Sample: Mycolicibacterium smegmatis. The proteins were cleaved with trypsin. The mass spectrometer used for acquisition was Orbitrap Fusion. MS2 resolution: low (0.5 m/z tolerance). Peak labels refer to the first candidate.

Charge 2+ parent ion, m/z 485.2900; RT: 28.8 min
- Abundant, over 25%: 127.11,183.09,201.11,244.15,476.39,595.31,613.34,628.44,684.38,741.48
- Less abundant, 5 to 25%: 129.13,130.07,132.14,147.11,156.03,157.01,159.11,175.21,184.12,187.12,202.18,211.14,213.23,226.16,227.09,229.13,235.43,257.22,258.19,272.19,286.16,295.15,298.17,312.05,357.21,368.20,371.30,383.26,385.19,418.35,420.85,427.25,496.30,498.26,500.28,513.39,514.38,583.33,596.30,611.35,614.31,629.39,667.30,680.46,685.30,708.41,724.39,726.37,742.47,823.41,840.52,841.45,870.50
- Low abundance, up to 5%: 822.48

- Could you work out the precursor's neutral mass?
  Neutral mass: 968.565 Da; formula: (m/z − 1.00728) × 2.

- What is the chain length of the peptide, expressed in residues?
  Peptide length = 8 residues.

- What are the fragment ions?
  129.13 [y1-H2O]; 130.07 [y1-NH3]; 147.11 [y1]; 201.11 [a2]; 211.14 [b2-H2O]; 226.16 [y2-H2O]; 229.13 [b2]; 244.15 [y2]; 257.22 [y4(2+)]; 357.21 [y3]; 371.30 [y6(2+)]; 420.85 [y7(2+)]; 476.39 [parent-H2O(2+)]; 496.30 [y4-NH3]; 513.39 [y4]; 514.38 [y4 isotope]; 595.31 [b5-H2O]; 611.35 [y5-NH3]; 613.34 [b5]; 614.31 [b5 isotope]; 628.44 [y5]; 629.39 [y5 isotope]; 708.41 [b6-H2O]; 726.37 [b6]; 741.48 [y6]; 742.47 [y6 isotope]; 822.48 [y7-H2O]; 823.41 [b7]; 840.52 [y7]

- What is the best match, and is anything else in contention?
  EVIDRLPK
Reliability: 0.99
Next best: none close

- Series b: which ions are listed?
  b2, b5, b6 and b7.

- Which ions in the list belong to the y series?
  y1, y2, y3, y4, y5, y6 and y7.

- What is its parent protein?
  Nucleotidyl transferase (mpg1, I7G505), residues 197 to 204.

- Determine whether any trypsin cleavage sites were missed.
  1, C-terminal to R5.